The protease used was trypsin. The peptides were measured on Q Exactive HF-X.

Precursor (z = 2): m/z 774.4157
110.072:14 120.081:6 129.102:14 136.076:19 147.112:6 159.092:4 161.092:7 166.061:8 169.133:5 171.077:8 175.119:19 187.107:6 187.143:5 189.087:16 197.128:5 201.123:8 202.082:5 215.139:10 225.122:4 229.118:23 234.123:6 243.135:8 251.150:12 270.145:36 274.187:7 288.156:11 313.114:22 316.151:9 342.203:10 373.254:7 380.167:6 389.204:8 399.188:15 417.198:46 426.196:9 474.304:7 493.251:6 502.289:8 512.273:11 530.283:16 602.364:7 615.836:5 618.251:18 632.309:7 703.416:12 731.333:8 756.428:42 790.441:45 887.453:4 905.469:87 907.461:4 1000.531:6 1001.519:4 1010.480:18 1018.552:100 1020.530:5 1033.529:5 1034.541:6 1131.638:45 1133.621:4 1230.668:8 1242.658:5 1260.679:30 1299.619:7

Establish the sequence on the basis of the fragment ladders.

Converting the precursor at m/z 774.4157 (2+) to neutral mass gives 1546.817 Da.

y fragments, read from the C-terminus, starting with one water and one proton (19.018):
y1 175.119: +156.101 = R
y2 274.187: +99.068 = V
y3 373.254: +99.067 = V
y4 474.304: +101.050 = T
y5 602.364: +128.060 = Q
y6 703.416: +101.052 = T
y7 790.441: +87.025 = S
y8 905.469: +115.028 = a gap consistent with D
y9 1018.552: +113.083 = L/I
y10 1131.638: +113.086 = L/I
y11 1260.679: +129.041 = E
Last y ion to whole peptide (MH+): 287.15 = possibly M + R, or T + W

b ladder, read from the N-terminal end, beginning with a proton (1.007):
b2 189.087: +188.080 = possibly G + M, or S + T
b3 288.156: +99.069 = V
b4 417.198: +129.042 = E
b5 530.283: +113.085 = L/I

The steps fix [188.080 Da]VELL[115.028 Da]STQTVVR, where a mass stands for residues that they leave open. Leu and Ile weigh the same, so both are written L.

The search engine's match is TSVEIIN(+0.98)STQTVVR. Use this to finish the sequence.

TS accounts for the 188.080 gap (calc. 188.080).
N(+0.98) accounts for the 115.028 gap (calc. 115.027).
Its calculated mass is 1546.820 Da, and the precursor gives 1546.817.

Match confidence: near certain, 99%
Fragment annotation: a2 161.092, b2-18 171.077, y1 175.119, internal-SV 187.107, b2 189.087, internal-TV 201.123, internal-EI-28 215.139, internal-EI-18 225.122, internal-VE 229.118, internal-EI 243.135, b3-18 270.145, y2 274.187, b3 288.156, internal-SVE 316.151, internal-VEI 342.203, y3 373.254, a4 389.204, b4-18 399.188, b4 417.198, y4 474.304, a5 502.289, b5-18 512.273, b5 530.283, y5 602.364, y6 703.416, y7 790.441, y8-18 887.453, y8 905.469, y9-17 1001.519, y9 1018.552, y10 1131.638, y11-18 1242.658, y11 1260.679